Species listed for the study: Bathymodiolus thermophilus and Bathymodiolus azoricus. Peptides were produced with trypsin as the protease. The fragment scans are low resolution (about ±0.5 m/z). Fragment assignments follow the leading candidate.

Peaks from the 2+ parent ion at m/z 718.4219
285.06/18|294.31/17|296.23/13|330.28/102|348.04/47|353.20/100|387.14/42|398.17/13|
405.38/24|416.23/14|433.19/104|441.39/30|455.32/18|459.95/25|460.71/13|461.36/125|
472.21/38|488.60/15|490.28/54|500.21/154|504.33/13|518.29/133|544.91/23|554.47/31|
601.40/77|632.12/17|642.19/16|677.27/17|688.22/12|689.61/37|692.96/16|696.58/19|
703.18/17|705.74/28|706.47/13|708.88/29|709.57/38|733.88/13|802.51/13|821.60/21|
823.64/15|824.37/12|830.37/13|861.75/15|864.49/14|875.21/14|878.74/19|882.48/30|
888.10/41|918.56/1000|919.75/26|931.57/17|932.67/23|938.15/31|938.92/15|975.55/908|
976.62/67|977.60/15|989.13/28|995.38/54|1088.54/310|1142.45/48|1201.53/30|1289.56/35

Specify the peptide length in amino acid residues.
Number of residues: 13.

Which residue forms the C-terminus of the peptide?
The residue is lysine (K).

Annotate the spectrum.
441.39 is y3 +FFK, 554.47 is y4 +L, 821.60 is y7 +PGI, 918.56 is y8 +P, 459.95 is y8^2, 975.55 is y9 +G, 1088.54 is y10 +I, 544.91 is y10^2, 1201.53 is y11 +I, 601.40 is y11^2, 348.04 is b3 +FSI, 461.36 is b4 +I, 518.29 is b5 +G, 882.48 is b9, 995.38 is b10 +L, 1142.45 is b11 +F, 1289.56 is b12 +F, 330.28 is b3-H2O, 500.21 is b5-H2O, 433.19 is a4, 490.28 is a5, 709.57 is p-H2O^2, 919.75 is y8 13C, 976.62 is y9 13C

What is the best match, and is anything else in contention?
* FSIIGPPGILFFK	99%

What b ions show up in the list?
b3, b4, b5, b9, b10, b11 and b12.

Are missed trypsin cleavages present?
No.